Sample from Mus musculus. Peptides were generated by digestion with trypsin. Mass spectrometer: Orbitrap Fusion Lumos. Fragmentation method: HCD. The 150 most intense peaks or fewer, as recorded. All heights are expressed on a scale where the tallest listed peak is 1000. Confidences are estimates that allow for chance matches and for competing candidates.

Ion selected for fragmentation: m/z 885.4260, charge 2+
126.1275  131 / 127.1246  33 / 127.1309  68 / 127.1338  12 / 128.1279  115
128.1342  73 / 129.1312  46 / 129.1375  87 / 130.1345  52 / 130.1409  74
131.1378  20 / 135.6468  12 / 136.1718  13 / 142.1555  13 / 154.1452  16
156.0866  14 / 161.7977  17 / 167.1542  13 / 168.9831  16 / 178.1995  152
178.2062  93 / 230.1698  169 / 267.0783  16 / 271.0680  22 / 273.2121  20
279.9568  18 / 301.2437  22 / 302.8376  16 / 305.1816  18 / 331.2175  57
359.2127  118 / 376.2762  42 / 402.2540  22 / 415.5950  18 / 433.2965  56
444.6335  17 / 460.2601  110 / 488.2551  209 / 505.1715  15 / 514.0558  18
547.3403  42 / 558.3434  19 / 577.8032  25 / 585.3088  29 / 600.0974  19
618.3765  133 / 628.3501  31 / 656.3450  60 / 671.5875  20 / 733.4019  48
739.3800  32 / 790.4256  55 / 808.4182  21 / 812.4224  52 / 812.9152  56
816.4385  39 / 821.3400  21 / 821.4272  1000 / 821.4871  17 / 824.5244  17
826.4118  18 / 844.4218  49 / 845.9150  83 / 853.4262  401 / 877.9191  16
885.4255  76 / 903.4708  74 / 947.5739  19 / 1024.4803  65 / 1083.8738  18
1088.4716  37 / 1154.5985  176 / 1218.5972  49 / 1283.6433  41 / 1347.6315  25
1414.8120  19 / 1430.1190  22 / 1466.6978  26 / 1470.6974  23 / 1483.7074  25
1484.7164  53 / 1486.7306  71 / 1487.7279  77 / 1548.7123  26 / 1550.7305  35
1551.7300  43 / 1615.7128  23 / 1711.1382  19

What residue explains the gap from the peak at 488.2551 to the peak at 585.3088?
The two peaks differ by 97.0537; this matches proline (P), residue mass 97.0528.

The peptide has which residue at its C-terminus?
Lysine, written K.

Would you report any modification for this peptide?
Yes (a TMT 6/10/11-plex tag on the N-terminus, oxidation on M5, oxidation on M7 and a TMT 6/10/11-plex tag on K12).

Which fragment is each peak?
y1 at 376.2762 | y2 at 433.2965 | y3 at 547.3403 | y4 at 618.3765 | y5 at 733.4019 | b1 at 359.2127 | b2 at 488.2551 | b3 at 585.3088 | b4 at 656.3450 | y6-CH4SO at 816.4385 | y7-CH4SO at 903.4708 | y10-CH4SO at 1218.5972 | b5-CH4SO at 739.3800 | b6-CH4SO at 826.4118 | b8-CH4SO at 1088.4716 | a1 at 331.2175 | a2 at 460.2601 | a4 at 628.3501 | precursor-CH4SO^2 at 853.4262 | precursor^2 at 885.4255 | whole tag at 230.1698 | reporter ion at 126.1275 | reporter ion at 127.1246 | reporter ion at 127.1309 | reporter ion at 127.1338 | reporter ion at 128.1279 | reporter ion at 128.1342 | reporter ion at 129.1312 | reporter ion at 129.1375 | reporter ion at 130.1345 | reporter ion at 130.1409 | reporter ion at 131.1378

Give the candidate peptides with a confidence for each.
- [+229.1629]-EEPAM[+15.9949]SM[+15.9949]DANGK[+229.1629] [almost certain]

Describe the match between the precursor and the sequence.
Theoretical m/z 885.4261; mass error -0.2 ppm.

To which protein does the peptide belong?
Coatomer subunit beta' (Copb2, O55029), residues 302 to 313.